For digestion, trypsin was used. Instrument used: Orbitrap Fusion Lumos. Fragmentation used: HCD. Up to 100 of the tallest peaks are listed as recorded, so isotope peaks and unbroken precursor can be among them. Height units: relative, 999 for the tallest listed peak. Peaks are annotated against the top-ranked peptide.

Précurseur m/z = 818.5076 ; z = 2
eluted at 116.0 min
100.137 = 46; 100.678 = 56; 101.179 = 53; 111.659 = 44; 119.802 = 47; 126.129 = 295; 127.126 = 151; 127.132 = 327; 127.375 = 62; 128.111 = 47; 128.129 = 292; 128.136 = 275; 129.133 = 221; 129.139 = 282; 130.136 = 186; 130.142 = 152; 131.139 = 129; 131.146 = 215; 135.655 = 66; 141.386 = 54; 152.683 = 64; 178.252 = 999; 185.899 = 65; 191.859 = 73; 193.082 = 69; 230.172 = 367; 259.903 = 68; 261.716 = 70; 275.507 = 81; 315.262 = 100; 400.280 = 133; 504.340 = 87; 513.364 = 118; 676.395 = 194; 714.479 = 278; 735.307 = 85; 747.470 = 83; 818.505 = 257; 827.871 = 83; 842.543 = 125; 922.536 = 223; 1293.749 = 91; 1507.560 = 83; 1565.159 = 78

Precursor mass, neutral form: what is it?
1635.001 Da, found by subtracting 1.00728 from the m/z and multiplying the difference by 2.

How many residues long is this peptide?
Residues: 11.

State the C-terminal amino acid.
Residue: lysine (K).

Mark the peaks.
504.340 y3, 714.479 y5, 1293.749 y10, 400.280 b2, 513.364 b3, 676.395 b4, 922.536 b6, 315.262 a1, 818.505 prec 2+, 230.172 cleaved tag, 126.129 tag reporter, 127.126 tag reporter, 127.132 tag reporter, 128.129 tag reporter, 128.136 tag reporter, 129.133 tag reporter, 129.139 tag reporter, 130.136 tag reporter, 130.142 tag reporter, 131.139 tag reporter, 131.146 tag reporter

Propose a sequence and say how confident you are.
[TMT6plex]-LGLM[Dioxidation]VFPLGAK[TMT6plex] 90%

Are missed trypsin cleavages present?
It has none.

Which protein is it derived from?
Proton-translocating NADH-quinone oxidoreductase, chain M (Dhaf_3742, B8FRJ8), residues 281 to 291.

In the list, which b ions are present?
b2, b3, b4 and b6.

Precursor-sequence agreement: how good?
The theoretical m/z is 818.4990, which gives an error of +10.5 ppm.